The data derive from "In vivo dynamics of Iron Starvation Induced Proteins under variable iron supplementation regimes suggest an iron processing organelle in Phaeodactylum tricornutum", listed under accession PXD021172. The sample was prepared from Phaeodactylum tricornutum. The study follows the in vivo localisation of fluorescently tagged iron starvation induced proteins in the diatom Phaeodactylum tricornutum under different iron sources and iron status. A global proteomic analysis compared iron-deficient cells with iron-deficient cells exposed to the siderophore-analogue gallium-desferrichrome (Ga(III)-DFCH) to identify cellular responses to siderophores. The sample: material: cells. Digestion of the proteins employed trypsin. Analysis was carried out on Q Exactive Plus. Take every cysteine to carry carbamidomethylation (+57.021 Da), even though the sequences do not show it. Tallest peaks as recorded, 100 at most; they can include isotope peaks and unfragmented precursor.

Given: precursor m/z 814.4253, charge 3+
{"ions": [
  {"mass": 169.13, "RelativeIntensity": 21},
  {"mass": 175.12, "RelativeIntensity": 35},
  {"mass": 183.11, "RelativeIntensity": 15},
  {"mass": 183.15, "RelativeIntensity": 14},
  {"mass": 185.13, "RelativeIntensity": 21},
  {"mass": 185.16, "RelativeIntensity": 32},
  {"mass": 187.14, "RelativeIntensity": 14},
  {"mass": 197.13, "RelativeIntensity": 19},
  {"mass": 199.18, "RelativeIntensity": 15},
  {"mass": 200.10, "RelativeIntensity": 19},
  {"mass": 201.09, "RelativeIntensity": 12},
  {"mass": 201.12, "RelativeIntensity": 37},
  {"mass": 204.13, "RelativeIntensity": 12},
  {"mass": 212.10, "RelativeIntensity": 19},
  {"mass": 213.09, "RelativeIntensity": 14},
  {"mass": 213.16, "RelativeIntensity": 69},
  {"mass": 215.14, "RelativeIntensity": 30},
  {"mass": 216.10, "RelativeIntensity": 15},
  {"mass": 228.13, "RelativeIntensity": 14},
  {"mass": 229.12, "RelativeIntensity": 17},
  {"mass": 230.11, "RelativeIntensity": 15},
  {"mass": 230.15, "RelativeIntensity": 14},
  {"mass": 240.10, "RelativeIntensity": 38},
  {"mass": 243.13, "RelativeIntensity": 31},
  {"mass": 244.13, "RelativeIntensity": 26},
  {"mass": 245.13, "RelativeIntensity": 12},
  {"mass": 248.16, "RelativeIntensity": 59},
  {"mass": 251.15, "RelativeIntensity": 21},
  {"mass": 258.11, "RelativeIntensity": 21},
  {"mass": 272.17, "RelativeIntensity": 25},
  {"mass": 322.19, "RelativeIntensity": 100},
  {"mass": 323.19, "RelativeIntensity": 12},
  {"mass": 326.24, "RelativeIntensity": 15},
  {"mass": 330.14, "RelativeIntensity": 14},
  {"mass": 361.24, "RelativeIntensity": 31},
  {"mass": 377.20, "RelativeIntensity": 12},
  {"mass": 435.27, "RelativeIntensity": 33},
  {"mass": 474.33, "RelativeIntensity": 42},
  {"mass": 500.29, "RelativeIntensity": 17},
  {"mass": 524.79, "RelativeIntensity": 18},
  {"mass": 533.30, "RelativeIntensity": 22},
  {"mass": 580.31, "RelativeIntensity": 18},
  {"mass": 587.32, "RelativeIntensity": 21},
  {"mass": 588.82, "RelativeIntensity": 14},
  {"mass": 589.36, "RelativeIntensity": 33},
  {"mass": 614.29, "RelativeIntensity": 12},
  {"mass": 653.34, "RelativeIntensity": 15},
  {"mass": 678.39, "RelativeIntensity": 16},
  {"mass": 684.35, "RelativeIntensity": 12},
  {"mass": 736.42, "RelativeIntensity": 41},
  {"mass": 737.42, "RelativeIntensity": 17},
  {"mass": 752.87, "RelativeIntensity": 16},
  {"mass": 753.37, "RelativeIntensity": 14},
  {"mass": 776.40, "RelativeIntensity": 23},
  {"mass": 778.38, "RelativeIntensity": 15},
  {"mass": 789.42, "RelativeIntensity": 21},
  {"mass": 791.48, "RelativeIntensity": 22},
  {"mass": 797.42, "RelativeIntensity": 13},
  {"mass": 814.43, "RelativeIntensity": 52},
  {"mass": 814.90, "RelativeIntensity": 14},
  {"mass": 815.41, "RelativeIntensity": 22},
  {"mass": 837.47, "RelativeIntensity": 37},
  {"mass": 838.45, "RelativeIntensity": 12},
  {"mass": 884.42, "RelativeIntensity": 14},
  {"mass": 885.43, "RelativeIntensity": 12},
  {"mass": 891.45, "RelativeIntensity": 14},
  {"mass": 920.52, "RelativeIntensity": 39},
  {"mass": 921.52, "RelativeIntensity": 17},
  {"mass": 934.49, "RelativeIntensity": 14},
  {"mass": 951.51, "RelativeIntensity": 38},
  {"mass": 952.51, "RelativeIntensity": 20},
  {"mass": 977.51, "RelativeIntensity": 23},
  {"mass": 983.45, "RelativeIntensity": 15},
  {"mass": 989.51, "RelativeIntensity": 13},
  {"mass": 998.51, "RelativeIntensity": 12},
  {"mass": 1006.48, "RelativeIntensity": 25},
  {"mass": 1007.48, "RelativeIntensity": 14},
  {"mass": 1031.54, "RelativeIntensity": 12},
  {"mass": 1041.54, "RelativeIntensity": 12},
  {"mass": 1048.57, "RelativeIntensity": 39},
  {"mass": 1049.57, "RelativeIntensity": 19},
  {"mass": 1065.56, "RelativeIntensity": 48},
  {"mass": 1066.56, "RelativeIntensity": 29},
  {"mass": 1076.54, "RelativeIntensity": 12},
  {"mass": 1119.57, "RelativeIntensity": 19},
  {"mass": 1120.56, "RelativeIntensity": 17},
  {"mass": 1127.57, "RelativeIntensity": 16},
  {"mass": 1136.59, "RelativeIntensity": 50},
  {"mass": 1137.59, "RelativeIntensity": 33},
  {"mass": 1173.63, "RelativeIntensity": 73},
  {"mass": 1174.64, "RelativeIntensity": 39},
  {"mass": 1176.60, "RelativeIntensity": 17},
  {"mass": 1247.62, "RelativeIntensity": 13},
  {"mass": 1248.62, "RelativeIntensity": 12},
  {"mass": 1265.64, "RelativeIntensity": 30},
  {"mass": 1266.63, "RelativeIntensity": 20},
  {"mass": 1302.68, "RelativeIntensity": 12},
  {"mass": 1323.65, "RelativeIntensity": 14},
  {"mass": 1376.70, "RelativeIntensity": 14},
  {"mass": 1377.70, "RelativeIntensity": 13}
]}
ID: IAHLKDLEQQEANNTFDLLTK (confidence 0.99)
Formula: C107H173N29O36; Calculated monoisotopic mass: 2440.2598 Da; Error: -2.3 ppm; Protein: Small ribosomal subunit protein uS2c (rps2, A0T0E0); Organism: Phaeodactylum tricornutum; Order not fixed by the main ion series: I1-A2, K5-D6, T20-K21
Ions assigned: b3 (322.19), y2 (248.16), precursor³⁺ (814.43), y10 (1136.59), y9 (1065.56), y4 (474.33), y6 (736.42), b8 (920.52), b9 (1048.57), y8 (951.51), int(EQ-H2O) (240.10), y7 (837.47), int(DL-CO) (201.12), b4 (435.27), y5 (589.36), y10+i (1137.59), int(LE) (243.13), y3 (361.24), y11 (1265.64), int(LT) (215.14), y9+i (1066.56), int(KD) (244.13), b7 (791.48), int(EQ) (258.11), b2 (185.13), int(HL) (251.15), y8+i (952.51), y11+i (1266.63), y10-NH3 (1119.57), int(LT-H2O) (197.13), b9+i (1049.57), b10-NH3²⁺ (580.31), b9²⁺ (524.79), int(DL) (229.12), b8+i (921.52), y6+i (737.42), y13-NH3²⁺ (752.87), b6 (678.39), int(NT) (216.10), b11²⁺ (653.34), int(EQ-CO) (230.11), b10²⁺ (588.82), y13-NH3²⁺+i (753.37), int(LT-CO) (187.14), int(NNT) (330.14), b12 (1376.70), y2-H2O (230.15), y8-NH3 (934.49), b12+i (1377.70), y11-H2O (1247.62), b3+i (323.19), int(EA) (201.09), y11-H2O+i (1248.62), b9-NH3 (1031.54)